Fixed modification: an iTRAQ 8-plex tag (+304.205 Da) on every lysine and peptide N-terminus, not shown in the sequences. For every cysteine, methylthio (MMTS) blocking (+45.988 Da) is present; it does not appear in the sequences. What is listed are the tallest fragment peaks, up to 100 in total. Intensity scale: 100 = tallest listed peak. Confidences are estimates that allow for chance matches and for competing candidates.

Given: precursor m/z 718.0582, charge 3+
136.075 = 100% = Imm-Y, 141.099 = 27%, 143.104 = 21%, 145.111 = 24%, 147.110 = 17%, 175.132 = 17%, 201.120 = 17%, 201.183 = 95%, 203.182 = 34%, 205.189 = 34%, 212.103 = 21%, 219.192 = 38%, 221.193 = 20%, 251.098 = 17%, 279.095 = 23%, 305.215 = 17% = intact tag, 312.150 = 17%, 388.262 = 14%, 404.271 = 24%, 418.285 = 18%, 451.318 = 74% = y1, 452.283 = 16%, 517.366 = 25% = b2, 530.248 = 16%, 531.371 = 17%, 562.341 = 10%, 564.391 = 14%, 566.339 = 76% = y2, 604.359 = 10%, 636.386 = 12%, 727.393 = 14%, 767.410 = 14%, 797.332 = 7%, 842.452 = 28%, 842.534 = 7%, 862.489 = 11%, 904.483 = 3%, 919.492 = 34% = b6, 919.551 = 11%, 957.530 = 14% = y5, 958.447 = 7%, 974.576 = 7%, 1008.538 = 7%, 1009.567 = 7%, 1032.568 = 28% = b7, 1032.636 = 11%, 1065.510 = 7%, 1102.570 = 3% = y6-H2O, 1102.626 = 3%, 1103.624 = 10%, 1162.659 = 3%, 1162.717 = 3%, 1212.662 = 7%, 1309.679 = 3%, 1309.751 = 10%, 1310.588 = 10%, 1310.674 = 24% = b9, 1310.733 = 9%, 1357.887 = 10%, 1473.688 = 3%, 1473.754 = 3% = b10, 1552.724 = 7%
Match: VLGTEDLYDYIDK
Posterior probability: 99%
Competing matches: none
PTMs: only the fixed ones
Elemental formula: C84[13C]14H154N20[15N]2O31
Bonds covered: 8 of 12
Measured neutral mass: 2151.153 Da

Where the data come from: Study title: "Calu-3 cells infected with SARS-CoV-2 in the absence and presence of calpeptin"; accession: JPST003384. The sample is from Homo sapiens. Conditions of this sample: strain: Calu-3; material: cells. Digestion was done with trypsin. Instrument for these spectra: TripleTOF 5600.